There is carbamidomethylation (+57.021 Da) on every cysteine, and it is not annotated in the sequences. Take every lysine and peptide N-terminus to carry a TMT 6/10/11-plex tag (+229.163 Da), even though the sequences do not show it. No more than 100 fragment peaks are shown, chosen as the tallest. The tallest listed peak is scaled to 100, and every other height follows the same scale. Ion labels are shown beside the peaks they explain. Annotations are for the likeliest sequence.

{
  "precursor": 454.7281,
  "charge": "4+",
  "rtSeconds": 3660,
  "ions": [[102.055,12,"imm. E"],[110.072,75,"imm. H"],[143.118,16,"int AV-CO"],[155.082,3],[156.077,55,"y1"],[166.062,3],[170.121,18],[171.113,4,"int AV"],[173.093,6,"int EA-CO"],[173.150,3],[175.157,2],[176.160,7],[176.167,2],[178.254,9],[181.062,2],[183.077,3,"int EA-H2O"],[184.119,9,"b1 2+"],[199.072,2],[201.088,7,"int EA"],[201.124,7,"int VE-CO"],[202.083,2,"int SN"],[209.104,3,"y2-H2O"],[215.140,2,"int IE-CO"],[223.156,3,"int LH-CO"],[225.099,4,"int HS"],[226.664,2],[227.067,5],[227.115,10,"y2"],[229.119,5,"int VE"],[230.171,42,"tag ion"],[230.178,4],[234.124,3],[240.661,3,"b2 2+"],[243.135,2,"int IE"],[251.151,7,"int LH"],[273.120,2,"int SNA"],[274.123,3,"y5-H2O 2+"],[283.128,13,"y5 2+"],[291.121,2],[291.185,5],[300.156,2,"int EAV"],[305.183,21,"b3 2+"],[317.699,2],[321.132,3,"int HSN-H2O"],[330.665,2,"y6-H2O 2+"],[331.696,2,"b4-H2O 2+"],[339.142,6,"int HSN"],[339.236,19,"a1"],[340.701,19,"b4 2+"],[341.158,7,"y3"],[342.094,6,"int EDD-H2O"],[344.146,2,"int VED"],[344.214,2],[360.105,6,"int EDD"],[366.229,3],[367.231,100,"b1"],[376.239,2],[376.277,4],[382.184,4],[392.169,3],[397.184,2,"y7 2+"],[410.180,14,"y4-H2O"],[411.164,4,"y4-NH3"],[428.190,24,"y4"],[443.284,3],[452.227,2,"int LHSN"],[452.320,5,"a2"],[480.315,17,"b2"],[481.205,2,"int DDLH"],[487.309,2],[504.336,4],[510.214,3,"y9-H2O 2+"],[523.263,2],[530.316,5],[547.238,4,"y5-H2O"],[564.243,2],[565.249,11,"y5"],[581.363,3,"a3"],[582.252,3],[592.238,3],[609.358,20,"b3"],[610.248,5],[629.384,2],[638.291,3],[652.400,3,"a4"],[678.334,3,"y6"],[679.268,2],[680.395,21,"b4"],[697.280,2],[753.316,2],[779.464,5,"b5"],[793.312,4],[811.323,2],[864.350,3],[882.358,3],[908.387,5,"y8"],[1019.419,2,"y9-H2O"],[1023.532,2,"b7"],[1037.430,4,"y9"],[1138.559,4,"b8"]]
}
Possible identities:
1. HIEAVEDDLHSNAH [99%]
Matched intensity: 82%
Bonds covered: 13 of 13
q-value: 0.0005
Protein match: GntR domain protein (Dhaf_4413, B8FVL6)
Location: 220-233
Taxon: Desulfitobacterium hafniense
Stretches of unproven order: none

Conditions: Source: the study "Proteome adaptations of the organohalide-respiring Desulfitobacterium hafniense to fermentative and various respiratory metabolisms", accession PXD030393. Organism(s): Desulfitobacterium hafniense DCB-2. The peptides result from digestion with trypsin. Note that the data were acquired on Orbitrap Fusion Lumos with HCD fragmentation.